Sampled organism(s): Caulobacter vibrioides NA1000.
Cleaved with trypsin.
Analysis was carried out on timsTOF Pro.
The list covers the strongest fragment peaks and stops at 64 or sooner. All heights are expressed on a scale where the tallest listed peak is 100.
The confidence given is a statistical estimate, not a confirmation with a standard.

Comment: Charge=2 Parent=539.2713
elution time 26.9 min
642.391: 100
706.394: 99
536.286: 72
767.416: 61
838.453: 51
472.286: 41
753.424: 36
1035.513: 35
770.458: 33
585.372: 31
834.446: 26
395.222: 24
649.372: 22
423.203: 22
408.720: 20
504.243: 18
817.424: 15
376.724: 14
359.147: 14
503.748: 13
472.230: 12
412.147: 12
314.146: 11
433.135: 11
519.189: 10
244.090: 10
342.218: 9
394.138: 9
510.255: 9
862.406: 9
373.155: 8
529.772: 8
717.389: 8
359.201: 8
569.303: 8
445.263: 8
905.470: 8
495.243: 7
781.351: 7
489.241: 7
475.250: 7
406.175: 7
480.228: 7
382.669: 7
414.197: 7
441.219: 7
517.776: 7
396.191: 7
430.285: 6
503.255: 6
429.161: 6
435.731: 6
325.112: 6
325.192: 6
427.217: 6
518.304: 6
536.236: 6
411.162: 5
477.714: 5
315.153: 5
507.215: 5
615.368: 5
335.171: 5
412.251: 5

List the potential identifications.
DGAQGLLTM[Oxidation]R
Confidence: 0.99
Other possibilities: -

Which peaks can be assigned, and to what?
244.09 -> b3; 314.15 -> int. GAQG; 325.19 -> y5++; 359.20 -> y3-CH4SO; 406.18 -> y3-NH3; 408.72 -> y7-H2O++; 411.16 -> b5-H2O; 412.15 -> b5-NH3; 423.20 -> y3; 472.29 -> y4-CH4SO; 536.29 -> y4; 585.37 -> y5-CH4SO; 642.39 -> y6-CH4SO; 649.37 -> y5; 706.39 -> y6; 770.46 -> y7-CH4SO; 817.42 -> y7-NH3; 834.45 -> y7; 905.47 -> y8

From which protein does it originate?
Protein-glutamate methylesterase/protein-glutamine glutaminase 1 (cheB1, O87717), residues 285 to 294.

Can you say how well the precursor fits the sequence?
The calculated value is m/z 539.2715, and the resulting error is -0.4 ppm.